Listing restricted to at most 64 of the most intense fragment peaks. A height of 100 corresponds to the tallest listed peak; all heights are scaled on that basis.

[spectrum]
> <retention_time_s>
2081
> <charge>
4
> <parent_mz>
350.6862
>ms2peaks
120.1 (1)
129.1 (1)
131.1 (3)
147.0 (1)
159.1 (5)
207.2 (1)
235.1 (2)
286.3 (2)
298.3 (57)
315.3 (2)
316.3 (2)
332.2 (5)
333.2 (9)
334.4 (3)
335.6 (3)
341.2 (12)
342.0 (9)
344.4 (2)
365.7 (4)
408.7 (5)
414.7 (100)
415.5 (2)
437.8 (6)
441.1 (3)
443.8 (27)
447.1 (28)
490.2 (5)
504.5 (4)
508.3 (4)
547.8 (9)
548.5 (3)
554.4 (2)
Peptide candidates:
1) ASFSDVKENFKK (secure, 99%)
Elemental formula: C63H98N16O20
Intensity explained: 76%
Labelled peaks: 131.1 = a2 | 159.1 = b2 | 298.3 = y7+++ | 333.2 = y5++ | 414.7 = y10+++ | 443.8 = y11+++ | 447.1 = y7++ | 504.5 = y8++ | 508.3 = b5 | 547.8 = y9++

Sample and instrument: The sample under study is from Bacteroides thetaiotaomicron. Recorded for this sample: strain: 3731. Enzyme: trypsin. Run on LTQ Orbitrap Classic, fragmented with CID. Expect fragment mass errors of up to 0.5 m/z.